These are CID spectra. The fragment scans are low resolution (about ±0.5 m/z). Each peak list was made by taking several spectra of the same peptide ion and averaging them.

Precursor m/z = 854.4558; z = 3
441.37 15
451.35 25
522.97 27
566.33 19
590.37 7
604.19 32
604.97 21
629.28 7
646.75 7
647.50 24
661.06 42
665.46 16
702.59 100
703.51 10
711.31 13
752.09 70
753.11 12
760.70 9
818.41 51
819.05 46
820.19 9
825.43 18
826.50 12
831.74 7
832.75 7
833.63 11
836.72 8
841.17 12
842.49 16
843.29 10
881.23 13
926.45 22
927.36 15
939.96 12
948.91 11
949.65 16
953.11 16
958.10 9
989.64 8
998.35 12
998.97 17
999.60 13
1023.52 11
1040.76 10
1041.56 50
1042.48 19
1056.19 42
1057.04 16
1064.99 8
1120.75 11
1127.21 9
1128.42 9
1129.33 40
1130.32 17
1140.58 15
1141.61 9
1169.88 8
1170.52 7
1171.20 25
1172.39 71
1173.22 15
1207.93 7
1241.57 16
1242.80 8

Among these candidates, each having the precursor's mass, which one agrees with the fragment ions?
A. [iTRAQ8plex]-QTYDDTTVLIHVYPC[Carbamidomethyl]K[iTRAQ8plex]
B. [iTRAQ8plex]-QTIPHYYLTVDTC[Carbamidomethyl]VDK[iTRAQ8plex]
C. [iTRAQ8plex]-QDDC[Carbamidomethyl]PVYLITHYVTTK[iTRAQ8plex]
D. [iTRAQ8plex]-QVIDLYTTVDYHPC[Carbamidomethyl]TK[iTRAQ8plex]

B fits best.

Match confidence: high
Peak assignments: b5++ (441.37) | y1 (451.35) | b6++ (522.97) | y2 (566.33) | b7++ (604.19) | b3-H2O (629.28) | b3 or y3-H2O (647.50) | b8++ (661.06) | y3 (665.46) | b9-H2O++ (702.59) | b10-H2O++ (752.09) | b11++ (818.41) | y4 (825.43) | y4 iso1 (826.50) | y11++ (841.17) | y5 (926.45) | y5 iso1 (927.36) | b13-H2O++ (939.96) | b13++ or y13-H2O++ (948.91) | y13++ (958.10) | b14-H2O++ (989.64) | y6-H2O (1023.52) | y6 (1041.56) | y6 iso1 (1042.48) | b15++ (1056.19) | y15++ (1064.99) | y7 (1140.58) | y7 iso1 (1141.61) | y8 (1241.57)